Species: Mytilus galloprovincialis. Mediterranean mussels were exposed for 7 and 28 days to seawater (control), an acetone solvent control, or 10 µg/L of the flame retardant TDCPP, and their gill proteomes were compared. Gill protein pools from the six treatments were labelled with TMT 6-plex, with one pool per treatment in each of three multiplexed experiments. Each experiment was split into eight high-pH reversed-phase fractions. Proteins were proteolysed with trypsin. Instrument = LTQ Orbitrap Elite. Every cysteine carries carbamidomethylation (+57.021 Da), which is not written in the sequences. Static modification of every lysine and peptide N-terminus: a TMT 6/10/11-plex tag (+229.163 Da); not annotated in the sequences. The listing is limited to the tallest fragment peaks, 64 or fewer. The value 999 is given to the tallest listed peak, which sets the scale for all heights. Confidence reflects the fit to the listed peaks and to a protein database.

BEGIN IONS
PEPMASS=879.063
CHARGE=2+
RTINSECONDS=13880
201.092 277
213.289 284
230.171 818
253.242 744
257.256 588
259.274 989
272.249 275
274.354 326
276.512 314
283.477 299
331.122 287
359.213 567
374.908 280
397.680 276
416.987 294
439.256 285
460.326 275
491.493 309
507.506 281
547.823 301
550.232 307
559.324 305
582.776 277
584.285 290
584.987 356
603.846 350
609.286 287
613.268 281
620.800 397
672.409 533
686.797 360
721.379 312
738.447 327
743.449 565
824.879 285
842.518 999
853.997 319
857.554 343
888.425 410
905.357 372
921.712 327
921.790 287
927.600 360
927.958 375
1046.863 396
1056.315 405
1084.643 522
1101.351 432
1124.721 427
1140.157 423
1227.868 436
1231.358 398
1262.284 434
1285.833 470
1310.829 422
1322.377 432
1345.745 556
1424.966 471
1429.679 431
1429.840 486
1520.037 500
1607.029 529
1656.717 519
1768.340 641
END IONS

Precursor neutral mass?
Neutral mass: 1756.111 Da; formula: (m/z − 1.00728) × 2.

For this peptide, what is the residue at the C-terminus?
It is lysine (K).

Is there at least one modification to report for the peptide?
No, nothing to report.

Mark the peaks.
1285.83 y10, 359.21 b1 +E, 559.32 b3 +LS, 672.41 b4 +L, 743.45 b5 +A, 842.52 b6 +V, 1084.64 b8 +LE, 1310.83 b10 +LL, 230.17 whole tag

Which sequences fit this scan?
#1 ELSLAVLELLAK	confident

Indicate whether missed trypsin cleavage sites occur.
Count: 0.